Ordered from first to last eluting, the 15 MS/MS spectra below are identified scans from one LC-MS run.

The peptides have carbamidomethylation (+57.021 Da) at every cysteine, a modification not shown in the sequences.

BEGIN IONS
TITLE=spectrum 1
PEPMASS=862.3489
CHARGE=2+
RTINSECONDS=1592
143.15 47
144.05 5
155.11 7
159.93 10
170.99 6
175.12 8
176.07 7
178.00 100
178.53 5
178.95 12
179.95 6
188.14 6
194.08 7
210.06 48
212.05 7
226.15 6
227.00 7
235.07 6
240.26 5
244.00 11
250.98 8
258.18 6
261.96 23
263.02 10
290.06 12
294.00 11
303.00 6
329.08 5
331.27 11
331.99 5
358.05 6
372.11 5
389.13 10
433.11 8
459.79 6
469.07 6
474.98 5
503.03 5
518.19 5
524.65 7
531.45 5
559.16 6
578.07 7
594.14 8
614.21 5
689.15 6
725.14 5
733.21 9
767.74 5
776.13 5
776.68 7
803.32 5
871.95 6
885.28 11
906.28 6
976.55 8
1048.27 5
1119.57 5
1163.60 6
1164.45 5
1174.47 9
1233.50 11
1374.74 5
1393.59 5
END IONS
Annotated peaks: y1 (175.12) | y2 (290.06) | y5 (578.07) | y8 (885.28) | y9++ (524.65) | y10 (1119.57) | y12 (1233.50) | y13 (1393.59) | b2 (244.00) | y3-NH3 (433.11) | b2-H2O (226.15) | b2-NH3 (227.00) | a3 (303.00)
Matches:
#1 NESCGGAYGLHGACDR 0.99
PTMs: only the fixed ones
Chemical formula: C67H102N24O26S2
Share of listed intensity explained: 16%
Order not fixed by the main ion series: N1-E2, G9-H11, G12-C14

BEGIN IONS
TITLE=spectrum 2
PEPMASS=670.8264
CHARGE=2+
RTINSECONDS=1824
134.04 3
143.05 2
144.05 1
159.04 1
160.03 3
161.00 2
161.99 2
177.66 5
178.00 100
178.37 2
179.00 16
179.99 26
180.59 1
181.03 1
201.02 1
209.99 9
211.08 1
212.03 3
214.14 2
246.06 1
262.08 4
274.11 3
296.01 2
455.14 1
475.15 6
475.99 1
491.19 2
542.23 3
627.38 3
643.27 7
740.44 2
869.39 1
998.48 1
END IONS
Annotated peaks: y2 (274.11) | y5 (627.38) | b3 (214.14)
Matches:
#1 AAAEEEITHDVR 0.90
PTMs: none
Chemical formula: C55H89N17O22
Share of listed intensity explained: 3%
Order not fixed by the main ion series: E4-I7, T8-D10, V11-R12

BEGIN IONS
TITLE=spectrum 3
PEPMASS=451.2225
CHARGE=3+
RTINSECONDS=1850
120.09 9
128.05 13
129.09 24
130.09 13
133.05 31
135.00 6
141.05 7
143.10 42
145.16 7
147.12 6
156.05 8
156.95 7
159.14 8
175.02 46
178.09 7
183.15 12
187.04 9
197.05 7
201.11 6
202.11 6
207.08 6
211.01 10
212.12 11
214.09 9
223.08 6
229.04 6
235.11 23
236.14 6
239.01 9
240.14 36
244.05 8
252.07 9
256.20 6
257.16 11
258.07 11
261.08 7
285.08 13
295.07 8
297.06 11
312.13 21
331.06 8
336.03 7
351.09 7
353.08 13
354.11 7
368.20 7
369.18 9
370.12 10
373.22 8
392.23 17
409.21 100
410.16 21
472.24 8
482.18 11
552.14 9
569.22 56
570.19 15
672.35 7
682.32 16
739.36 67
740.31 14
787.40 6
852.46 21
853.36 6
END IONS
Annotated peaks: y1 (175.02) | y2 (312.13) | y3 (409.21) | y4 (569.22) | y5 (682.32) | y6 (739.36) | y6++ (370.12) | y7 (852.46) | b3 (244.05) | b5-H2O (482.18) | y4++ or y7+++ (285.08) | b8++ or y3-NH3 (392.23) | y3 13C (410.16) | y4 13C (570.19) | y6 13C (740.31) | y7 13C (853.36)
Matches:
#1 GGEQQLGLCPHR 0.99
PTMs: only the fixed ones
Chemical formula: C55H90N20O18S
Share of listed intensity explained: 47%
Order not fixed by the main ion series: G1-E3

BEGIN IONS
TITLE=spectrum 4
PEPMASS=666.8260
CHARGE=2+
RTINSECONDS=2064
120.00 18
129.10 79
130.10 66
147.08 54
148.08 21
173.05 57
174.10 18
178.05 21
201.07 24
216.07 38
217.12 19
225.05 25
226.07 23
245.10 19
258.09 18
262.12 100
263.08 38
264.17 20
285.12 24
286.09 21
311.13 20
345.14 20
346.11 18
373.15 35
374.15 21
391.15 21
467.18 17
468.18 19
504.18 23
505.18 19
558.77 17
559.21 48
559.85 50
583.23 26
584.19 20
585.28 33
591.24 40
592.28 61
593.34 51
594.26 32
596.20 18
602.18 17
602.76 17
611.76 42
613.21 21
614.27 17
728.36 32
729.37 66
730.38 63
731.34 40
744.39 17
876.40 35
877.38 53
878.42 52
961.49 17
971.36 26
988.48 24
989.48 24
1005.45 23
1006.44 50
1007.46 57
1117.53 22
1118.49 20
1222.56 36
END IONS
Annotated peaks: y1 (147.08) | y2 (262.12) | y3 (391.15) | y4 (504.18) | y5 (591.24) | y6 (728.36) | b2 (201.07) | y1-H2O (129.10) | y2-NH3 (245.10) | b3-H2O (311.13) | a2 (173.05) | imm F (120.00)
Matches:
#1 LSQEFHSLEDK 0.90
#2 ESKTREYYEK 0.05
PTMs: none
Chemical formula: C58H89N15O21
Share of listed intensity explained: 23%
Order not fixed by the main ion series: L1-S2, Q3-F5

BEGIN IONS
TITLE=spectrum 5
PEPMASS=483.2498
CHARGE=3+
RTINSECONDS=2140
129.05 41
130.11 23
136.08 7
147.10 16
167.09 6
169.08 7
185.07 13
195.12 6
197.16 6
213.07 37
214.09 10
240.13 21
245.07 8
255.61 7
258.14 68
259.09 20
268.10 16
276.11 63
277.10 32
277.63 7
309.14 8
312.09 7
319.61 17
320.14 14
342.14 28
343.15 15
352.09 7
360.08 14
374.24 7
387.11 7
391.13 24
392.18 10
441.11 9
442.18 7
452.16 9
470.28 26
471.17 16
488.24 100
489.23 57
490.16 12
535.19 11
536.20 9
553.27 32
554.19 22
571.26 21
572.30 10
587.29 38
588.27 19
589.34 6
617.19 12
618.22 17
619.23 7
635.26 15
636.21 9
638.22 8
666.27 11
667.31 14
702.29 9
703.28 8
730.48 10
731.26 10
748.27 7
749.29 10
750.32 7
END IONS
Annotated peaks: y1 (147.10) | y2 (276.11) | y3 (391.13) | y5 (587.29) | b2 (258.14) | b3 (387.11) | b5 (635.26) | b6 (748.27) | y1-H2O (129.05) | y3-NH3 (374.24) | b2-H2O (240.13) | b5-NH3 (618.22) | b4-H2O or y4-H2O (470.28) | y4 or b4 (488.24) | y5 13C (588.27) | b5-NH3 13C (619.23)
Matches:
#1 EKETM(ox)IIVPDEK 0.99
PTMs: oxidation on M5
Chemical formula: C62H106N14O23S
Share of listed intensity explained: 42%
Order not fixed by the main ion series: E1-K2, T4-M5, V8-P9

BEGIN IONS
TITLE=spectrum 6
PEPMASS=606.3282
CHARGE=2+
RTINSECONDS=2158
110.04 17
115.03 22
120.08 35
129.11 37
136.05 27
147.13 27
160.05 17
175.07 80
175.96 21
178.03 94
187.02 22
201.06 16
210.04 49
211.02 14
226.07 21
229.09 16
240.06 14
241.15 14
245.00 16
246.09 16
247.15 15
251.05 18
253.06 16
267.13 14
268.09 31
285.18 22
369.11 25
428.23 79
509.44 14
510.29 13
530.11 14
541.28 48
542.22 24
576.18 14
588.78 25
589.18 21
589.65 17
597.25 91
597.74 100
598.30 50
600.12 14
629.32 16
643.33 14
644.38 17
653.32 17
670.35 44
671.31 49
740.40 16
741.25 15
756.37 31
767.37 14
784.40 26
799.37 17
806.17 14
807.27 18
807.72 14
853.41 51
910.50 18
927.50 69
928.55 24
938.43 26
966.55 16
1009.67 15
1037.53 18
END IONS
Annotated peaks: y1 (175.07) | y4 (428.23) | y5 (541.28) | y6 (670.35) | y9 (927.50) | b2 (285.18) | b6 (671.31) | b7 (784.40) | b10 (1037.53) | b2-H2O (267.13) | b2-NH3 (268.09) | b7-NH3 (767.37) | a6 (643.33) | b6-H2O or y6-NH3 (653.32) | precursor-H2O++ (597.25) | y9 13C (928.55)
Matches:
#1 QRDAAELPVGR 0.99
PTMs: none
Chemical formula: C50H86N18O17
Share of listed intensity explained: 36%
Order not fixed by the main ion series: Q1-R2, D3-A5, P8-G10

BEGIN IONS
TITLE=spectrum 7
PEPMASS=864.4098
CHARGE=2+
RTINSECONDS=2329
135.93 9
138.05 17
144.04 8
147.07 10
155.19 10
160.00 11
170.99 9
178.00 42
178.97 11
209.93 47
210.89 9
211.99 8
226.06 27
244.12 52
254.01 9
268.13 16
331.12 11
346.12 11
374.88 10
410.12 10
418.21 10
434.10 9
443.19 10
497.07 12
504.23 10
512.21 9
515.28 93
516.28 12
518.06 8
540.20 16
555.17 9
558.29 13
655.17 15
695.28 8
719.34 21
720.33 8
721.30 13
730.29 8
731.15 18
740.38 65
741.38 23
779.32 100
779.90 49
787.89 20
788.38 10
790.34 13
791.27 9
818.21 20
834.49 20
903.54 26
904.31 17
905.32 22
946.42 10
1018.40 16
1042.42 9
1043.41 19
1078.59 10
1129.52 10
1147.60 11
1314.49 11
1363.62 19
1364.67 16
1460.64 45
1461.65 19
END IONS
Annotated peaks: y1 (147.07) | y2 (244.12) | y3 (331.12) | y4 (418.21) | y5 (515.28) | y7 (740.38) | y8 (903.54) | y9 (1018.40) | y10 (1147.60) | y12 (1363.62) | y13 (1460.64) | y14++ (779.32) | b2 (170.99) | b3 (268.13) | y2-H2O (226.06) | y10-H2O (1129.52) | imm Y (135.93) | y5 13C (516.28) | y7 13C (741.38) | y12 13C (1364.67) | y13 13C (1461.65)
Matches:
#1 LGPPSEEDYPQPSSPK 0.99
PTMs: none
Chemical formula: C76H114N18O28
Share of listed intensity explained: 49%
Order not fixed by the main ion series: L1-G2, S5-E6, P10-Q11

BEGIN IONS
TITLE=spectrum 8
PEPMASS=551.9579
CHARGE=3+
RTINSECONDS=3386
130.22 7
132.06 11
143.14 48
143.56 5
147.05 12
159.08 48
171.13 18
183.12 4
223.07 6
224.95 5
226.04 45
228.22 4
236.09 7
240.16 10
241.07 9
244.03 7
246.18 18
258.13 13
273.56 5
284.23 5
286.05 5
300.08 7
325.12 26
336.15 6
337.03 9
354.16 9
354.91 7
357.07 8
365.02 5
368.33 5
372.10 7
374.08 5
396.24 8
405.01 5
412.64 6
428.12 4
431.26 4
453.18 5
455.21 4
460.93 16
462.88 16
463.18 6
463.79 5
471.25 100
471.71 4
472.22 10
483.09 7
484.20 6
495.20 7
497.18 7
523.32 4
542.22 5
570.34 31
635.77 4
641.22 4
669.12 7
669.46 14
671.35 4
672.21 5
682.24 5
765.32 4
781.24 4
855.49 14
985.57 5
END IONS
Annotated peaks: y1 (147.05) | y2 (246.18) | y4 (471.25) | y4++ (236.09) | y5 (570.34) | y6 (669.46) | y7 (855.49) | b2 (171.13) | b3 (300.08) | b5 (542.22) | b6 (671.35) | b8 (985.57) | a2 (143.14) | imm W (159.08)
Matches:
#1 GIEQNEQWVVPQVK 0.99
PTMs: none
Chemical formula: C74H116N20O23
Share of listed intensity explained: 46%
Order not fixed by the main ion series: G1-I2, Q4-N5, P11-Q12

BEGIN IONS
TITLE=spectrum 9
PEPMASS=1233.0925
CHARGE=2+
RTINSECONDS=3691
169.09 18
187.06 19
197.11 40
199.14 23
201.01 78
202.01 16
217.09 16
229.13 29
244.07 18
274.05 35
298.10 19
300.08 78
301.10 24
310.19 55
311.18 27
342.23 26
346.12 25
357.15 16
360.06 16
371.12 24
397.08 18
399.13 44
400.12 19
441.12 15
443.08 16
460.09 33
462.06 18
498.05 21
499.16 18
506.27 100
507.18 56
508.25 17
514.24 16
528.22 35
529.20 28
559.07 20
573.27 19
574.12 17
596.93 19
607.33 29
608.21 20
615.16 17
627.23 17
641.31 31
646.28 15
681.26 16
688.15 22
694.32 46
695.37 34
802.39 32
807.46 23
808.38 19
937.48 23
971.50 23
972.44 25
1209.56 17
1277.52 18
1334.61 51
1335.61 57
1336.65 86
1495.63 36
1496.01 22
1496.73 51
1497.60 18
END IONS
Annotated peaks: y2 (310.19) | y4 (506.27) | y5 (607.33) | y6 (694.32) | y7 (807.46) | y12 (1334.61) | b2 (201.01) | b3 (300.08) | b4 (399.13) | b6 (615.16) | b9 (971.50) | a4 (371.12)
Matches:
#1 AEVVSEENICPSDVEISTPVYK 0.99
PTMs: only the fixed ones
Chemical formula: C106H169N25O40S
Share of listed intensity explained: 30%
Order not fixed by the main ion series: A1-E2, S5-E6, E7-I9, P11-E15, P19-V20, Y21-K22

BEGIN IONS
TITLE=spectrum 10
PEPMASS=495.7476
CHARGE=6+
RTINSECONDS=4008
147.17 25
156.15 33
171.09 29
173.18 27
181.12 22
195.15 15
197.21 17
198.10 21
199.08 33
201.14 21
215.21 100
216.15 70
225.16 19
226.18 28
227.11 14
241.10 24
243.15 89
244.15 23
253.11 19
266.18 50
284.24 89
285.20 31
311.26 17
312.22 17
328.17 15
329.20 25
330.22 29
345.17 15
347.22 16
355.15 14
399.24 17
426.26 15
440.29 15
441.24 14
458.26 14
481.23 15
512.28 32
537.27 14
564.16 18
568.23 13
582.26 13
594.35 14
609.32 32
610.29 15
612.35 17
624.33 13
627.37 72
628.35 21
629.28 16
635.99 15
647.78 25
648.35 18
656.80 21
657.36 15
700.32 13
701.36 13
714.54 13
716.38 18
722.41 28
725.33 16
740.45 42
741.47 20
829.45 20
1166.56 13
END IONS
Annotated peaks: y1 (147.17) | y2 (284.24) | y3 (399.24) | y4 (512.28) | y5 (627.37) | y6 (740.45) | y12++ (725.33) | b2 (243.15) | b3 (330.22) | b4 (458.26) | b14++ (829.45) | y2-H2O (266.18) | y5-H2O (609.32) | b2-H2O (225.16) | b4-H2O (440.29) | a2 (215.21) | y5 13C (628.35) | y6 13C (741.47)
Matches:
#1 IESQENSKLSQEFHSLEDKLDLDHK 0.99
PTMs: none
Chemical formula: C127H201N35O47
Share of listed intensity explained: 43%
Order not fixed by the main ion series: I1-E2, E5-F13, S15-K19

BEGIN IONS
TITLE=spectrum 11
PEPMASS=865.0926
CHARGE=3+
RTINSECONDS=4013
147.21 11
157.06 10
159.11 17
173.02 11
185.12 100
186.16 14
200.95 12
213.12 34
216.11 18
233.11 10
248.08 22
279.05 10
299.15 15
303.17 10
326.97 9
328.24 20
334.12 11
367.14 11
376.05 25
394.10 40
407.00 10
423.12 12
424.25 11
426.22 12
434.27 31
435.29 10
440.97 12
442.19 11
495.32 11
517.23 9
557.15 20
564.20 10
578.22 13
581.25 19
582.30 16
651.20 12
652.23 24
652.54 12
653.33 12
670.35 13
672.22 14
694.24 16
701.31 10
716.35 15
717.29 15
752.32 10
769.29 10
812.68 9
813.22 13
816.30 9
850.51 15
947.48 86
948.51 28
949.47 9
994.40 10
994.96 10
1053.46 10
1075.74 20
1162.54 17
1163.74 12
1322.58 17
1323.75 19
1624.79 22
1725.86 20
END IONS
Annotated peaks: y1 (147.21) | y2 (248.08) | y3 (434.27) | y4 (581.25) | y5 (694.24) | y7 (850.51) | y8 (947.48) | y9 (1075.74) | y10 (1162.54) | y11 (1322.58) | y14 (1624.79) | y14++ (813.22) | y15 (1725.86) | y17++ (994.96) | b2 (213.12) | b3 (328.24) | b12++ (716.35) | y4-NH3 (564.20) | a2 (185.12) | a5 (578.22) | b6 or y13++ (769.29) | imm W (159.11) | y3 13C (435.29) | y8 13C (948.51) | y10 13C (1163.74)
Matches:
#1 LVDDYYVTSSQCSKPGVIFWTK 0.99
PTMs: only the fixed ones
Chemical formula: C119H177N27O36S
Share of listed intensity explained: 53%
Order not fixed by the main ion series: L1-V2, D4-Y5, Y6-V7, S9-Q11, G16-V17

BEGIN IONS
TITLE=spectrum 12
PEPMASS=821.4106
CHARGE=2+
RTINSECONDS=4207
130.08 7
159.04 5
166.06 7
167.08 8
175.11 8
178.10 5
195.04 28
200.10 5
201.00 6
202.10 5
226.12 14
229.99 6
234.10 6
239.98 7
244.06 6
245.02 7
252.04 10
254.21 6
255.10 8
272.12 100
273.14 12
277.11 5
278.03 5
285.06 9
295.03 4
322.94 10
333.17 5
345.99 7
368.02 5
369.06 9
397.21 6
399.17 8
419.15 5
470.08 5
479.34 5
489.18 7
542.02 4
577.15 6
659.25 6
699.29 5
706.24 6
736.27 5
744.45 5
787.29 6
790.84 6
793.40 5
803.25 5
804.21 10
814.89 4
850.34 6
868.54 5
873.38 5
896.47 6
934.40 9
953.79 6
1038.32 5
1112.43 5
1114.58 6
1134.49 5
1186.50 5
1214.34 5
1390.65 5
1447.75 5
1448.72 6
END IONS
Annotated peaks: y1 (175.11) | y2 (272.12) | y7 (934.40) | y9 (1134.49) | y13 (1390.65) | y14 (1447.75) | b2 (195.04) | b3 (252.04) | b4 (322.94) | y2-NH3 (255.10) | y3-H2O (369.06) | b3-H2O (234.10) | b6-H2O (419.15) | b8-H2O (577.15) | a2 (167.08) | a4 (295.03) | imm W (159.04) | y14 13C (1448.72)
Matches:
#1 GHGAGGASILTFWDPR 0.99
PTMs: none
Chemical formula: C74H108N22O21
Share of listed intensity explained: 46%
Order not fixed by the main ion series: G1-H2, G5-A7, S8-I9, L10-D14

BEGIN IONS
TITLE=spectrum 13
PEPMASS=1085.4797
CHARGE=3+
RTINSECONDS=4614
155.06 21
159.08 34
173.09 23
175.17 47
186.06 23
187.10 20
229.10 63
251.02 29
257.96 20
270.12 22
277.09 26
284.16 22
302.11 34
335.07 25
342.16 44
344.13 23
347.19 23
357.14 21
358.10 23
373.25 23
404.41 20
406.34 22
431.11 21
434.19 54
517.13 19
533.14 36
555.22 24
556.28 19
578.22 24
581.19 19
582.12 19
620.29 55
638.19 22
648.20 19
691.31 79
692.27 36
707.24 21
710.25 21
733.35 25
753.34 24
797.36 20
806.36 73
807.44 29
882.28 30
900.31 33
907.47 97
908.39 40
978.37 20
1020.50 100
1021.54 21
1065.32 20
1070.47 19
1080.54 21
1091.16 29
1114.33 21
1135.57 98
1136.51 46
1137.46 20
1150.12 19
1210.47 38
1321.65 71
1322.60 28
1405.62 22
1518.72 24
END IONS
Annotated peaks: y1 (175.17) | y2 (335.07) | y3 (434.19) | y4 (533.14) | y5 (620.29) | y6 (691.31) | y7 (806.36) | y8 (907.47) | y9 (1020.50) | y10 (1135.57) | y11 (1321.65) | y18++ (1065.32) | b2 (229.10) | b3 (342.16) | imm W (159.08) | y6 13C (692.27) | y7 13C (807.44) | y8 13C (908.39) | y9 13C (1021.54) | y10 13C (1136.51) | y11 13C (1322.60)
Matches:
#1 VEIYYSGQWGTVCENM(ox)WDLTDASVVCR 0.95
PTMs: oxidation on M16
Chemical formula: C141H208N36O47S3
Share of listed intensity explained: 53%
Order not fixed by the main ion series: V1-E2, Y4-W9, G10-M16

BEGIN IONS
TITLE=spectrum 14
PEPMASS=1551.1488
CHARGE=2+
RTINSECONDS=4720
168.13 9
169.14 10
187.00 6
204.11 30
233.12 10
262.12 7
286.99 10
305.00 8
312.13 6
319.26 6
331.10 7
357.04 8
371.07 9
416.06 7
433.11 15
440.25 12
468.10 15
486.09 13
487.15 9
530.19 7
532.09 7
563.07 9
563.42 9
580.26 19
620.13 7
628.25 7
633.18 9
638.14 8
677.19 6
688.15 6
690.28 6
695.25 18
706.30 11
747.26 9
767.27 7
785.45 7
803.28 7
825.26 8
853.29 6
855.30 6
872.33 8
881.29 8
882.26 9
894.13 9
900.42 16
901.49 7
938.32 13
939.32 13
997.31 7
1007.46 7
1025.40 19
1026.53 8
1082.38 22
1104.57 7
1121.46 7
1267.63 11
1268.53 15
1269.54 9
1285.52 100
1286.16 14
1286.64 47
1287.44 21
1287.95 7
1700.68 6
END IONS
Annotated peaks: y2 (204.11) | y3 (319.26) | y4 (433.11) | y5 (580.26) | y6 (695.25) | y7 (881.29) | y8 (938.32) | y9 (1025.40) | y11 (1285.52) | b7 (803.28) | b12 (1287.44) | y2-NH3 (187.00) | y4-NH3 (416.06) | y6-H2O (677.19) | y11-NH3 (1268.53) | b3-H2O (331.10) | b6-H2O (638.14) | b8-NH3 (900.42) | b9-NH3 (997.31) | b16-NH3 (1700.68) | a6 (628.25) | b8-NH3 13C (901.49) | y9 13C (1026.53)
Matches:
#1 STCGSYFNPGSEDFPAVPYSGWDFNDGK 0.90
PTMs: only the fixed ones
Chemical formula: C139H185N33O47S
Share of listed intensity explained: 47%
Order not fixed by the main ion series: S1-F7, N8-E12, D13-V17, P18-Y19, G27-K28

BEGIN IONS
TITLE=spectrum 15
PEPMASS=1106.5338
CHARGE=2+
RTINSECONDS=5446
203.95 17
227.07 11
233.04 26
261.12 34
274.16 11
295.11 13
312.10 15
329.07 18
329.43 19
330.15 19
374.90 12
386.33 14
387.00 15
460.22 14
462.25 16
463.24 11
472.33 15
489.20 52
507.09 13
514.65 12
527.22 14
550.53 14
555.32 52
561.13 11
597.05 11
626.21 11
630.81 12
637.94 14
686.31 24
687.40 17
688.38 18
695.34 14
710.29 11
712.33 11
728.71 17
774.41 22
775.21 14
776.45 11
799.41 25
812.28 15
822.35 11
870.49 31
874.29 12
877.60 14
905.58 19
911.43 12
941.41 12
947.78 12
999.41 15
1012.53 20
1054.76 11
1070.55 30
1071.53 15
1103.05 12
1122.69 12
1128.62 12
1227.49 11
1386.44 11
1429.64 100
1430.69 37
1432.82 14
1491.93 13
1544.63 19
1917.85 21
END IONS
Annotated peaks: y3 (329.43) | y8 (870.49) | y10 (1070.55) | y13 (1429.64) | y14 (1544.63) | y17 (1917.85) | b2 (295.11) | y3-NH3 (312.10) | a4 (527.22) | a8 (999.41) | y5 or b4 (555.32) | y10 13C (1071.53) | y13 13C (1430.69)
Matches:
#1 FFPYLDPFDSISEVPEPGR 0.90
PTMs: none
Chemical formula: C105H146N22O31
Share of listed intensity explained: 32%
Order not fixed by the main ion series: P3-L5, P7-D9, S10-I11, S12-E16, P17-R19

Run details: The proteins had been digested by trypsin. Precursors were fragmented using HCD. Fragment masses are of low resolution, good to about 0.5 m/z.